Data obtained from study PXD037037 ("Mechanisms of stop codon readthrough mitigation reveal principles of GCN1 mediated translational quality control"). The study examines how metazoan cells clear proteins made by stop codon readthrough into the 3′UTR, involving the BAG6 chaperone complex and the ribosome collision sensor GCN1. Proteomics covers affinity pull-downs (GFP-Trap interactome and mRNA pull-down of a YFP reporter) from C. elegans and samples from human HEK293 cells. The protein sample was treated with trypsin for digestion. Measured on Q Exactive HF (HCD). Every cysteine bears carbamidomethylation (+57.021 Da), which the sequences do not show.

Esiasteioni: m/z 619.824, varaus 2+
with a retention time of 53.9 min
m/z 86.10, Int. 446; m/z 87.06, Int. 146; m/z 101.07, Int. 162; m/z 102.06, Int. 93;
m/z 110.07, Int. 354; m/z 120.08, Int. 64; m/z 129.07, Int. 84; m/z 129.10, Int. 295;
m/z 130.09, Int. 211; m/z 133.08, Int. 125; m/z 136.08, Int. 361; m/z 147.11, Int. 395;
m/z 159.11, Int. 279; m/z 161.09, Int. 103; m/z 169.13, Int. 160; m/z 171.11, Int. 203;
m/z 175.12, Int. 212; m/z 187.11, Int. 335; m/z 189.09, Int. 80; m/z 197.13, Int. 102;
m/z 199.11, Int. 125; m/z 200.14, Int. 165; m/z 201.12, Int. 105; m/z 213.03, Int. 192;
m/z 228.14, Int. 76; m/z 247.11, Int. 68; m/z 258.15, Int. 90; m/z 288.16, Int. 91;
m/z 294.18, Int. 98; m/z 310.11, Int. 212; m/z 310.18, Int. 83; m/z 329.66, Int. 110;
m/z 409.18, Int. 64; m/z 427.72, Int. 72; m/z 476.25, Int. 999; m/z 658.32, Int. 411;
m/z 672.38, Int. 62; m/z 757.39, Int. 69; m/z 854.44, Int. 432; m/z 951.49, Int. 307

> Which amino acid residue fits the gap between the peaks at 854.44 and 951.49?
The two peaks differ by 97.05; this matches proline (P), residue mass 97.05.

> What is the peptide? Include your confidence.
  SVTPPVPEQER, very strong, 99%

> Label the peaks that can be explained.
Q immonium: 101.07
E immonium: 102.06
a2: 159.11
int. PV-CO: 169.13
int. TP-CO: 171.11
y1: 175.12
b2: 187.11
int. PV: 197.13
int. TP: 199.11
int. VT: 201.12
b3: 288.16
int. PPV: 294.18
y5²⁺: 329.66
y7²⁺: 427.72
y8²⁺: 476.25
y5: 658.32
y6: 757.39
y7: 854.44
y8: 951.49

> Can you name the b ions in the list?
b2 and b3.

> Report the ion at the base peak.
At m/z 476.25: y8²⁺, corresponding to the last 8 residues (PPVPEQER), charge 2+.